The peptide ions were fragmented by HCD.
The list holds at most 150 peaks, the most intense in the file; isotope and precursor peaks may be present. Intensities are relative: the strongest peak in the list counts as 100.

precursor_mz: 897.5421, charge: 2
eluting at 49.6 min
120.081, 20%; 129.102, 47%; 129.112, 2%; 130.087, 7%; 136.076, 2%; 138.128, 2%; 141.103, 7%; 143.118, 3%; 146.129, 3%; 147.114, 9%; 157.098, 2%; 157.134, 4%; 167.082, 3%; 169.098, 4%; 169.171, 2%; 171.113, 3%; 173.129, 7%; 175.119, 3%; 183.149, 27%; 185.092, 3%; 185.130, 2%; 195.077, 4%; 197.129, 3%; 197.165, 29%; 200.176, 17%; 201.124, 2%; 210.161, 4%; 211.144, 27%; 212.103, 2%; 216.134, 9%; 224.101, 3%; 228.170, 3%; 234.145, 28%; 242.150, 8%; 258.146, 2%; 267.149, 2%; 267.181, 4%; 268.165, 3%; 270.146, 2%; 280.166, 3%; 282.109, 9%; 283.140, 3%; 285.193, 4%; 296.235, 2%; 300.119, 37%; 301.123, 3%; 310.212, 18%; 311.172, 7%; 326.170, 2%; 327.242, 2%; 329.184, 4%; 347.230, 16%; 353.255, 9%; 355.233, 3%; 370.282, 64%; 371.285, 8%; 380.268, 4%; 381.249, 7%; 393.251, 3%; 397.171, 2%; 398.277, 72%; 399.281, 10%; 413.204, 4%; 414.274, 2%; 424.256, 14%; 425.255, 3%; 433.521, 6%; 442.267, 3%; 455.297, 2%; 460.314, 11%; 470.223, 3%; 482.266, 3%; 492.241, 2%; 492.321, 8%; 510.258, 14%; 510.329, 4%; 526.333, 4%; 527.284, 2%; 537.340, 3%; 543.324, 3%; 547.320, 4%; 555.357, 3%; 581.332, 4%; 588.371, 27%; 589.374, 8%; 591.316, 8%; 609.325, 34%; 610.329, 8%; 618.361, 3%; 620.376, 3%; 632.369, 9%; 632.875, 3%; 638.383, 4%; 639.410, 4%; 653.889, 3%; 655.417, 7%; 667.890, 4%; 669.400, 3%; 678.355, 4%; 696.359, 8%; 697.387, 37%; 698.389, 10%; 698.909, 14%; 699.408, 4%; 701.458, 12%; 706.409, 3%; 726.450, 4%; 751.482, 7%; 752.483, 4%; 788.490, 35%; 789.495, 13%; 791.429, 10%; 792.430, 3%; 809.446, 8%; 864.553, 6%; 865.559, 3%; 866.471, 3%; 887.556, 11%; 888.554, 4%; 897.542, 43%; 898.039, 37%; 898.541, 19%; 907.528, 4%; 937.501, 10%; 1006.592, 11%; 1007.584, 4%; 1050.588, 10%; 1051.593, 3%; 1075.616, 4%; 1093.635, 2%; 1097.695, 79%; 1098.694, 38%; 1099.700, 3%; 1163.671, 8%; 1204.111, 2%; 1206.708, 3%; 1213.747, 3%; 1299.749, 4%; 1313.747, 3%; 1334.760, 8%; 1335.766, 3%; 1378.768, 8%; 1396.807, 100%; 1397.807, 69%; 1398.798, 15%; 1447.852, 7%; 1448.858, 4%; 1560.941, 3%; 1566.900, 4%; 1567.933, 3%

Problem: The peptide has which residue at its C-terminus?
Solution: K, that is, lysine.

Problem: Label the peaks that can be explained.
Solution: y1-H2O (129.102); y1-NH3 (130.087); internal GI-CO (143.118); y1 (147.114); internal VG (157.098); internal AL-CO (157.134); internal PS-H2O (167.082); internal GI (171.113); internal SI-CO (173.129); internal PS (185.092); internal AL (185.130); a2 (200.176); internal SI (201.124); b2-H2O (210.161); b2-NH3 (211.144); y2-H2O (216.134); b2 (228.170); y2 (234.145); internal IGA (242.150); internal SIG (258.146); b3-H2O (267.181); b3-NH3 (268.165); internal PSD-H2O (282.109); b3 (285.193); internal PSD (300.119); internal PSD isotope (301.123); internal PLV (310.212); internal DPL (326.170); internal SIGA (329.184); y3 (347.230); internal IGAL (355.233); a4 (370.282); a4 isotope (371.285); b4-H2O (380.268); b4-NH3 (381.249); internal PSDP (397.171); b4 (398.277); b4 isotope (399.281); internal IPSD (413.204); y4 (460.314); internal PSDPL (510.258); internal PLVSI (510.329); b11^2 (547.320); y6 (588.371); y6 isotope (589.374); internal PSDPLV (609.325); internal PSDPLV isotope (610.329); b13^2 (632.369); b13^2 isotope (632.875); b14^2 (667.890); b7 (697.387); b7 isotope (698.389); y14^2 (698.909); y14^2 isotope (699.408); y7 (701.458); y8 (788.490); y8 isotope (789.495); y9 (887.556); y9 isotope (888.554); precursor^2 (897.542); precursor^2 isotope (898.039); precursor^2 2nd isotope (898.541); b9 (907.528); b10 (1006.592); b11-H2O (1075.616); b11 (1093.635); y11 (1097.695); y11 isotope (1098.694); y11 2nd isotope (1099.700); b12 (1206.708); y13 (1299.749); b14 (1334.760); b14 isotope (1335.766); y14 (1396.807); y14 isotope (1397.807); b15 (1447.852); b15 isotope (1448.858); b16 (1560.941); y16 (1566.900)

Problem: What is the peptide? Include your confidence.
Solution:
- KVGIPSDPLVSIGALISK (99%)

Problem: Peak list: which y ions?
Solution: y1, y2, y3, y4, y6, y7, y8, y9, y11, y13, y14 and y16.

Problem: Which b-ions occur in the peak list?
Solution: b2, b3, b4, b7, b9, b10, b11, b12, b13, b14, b15 and b16.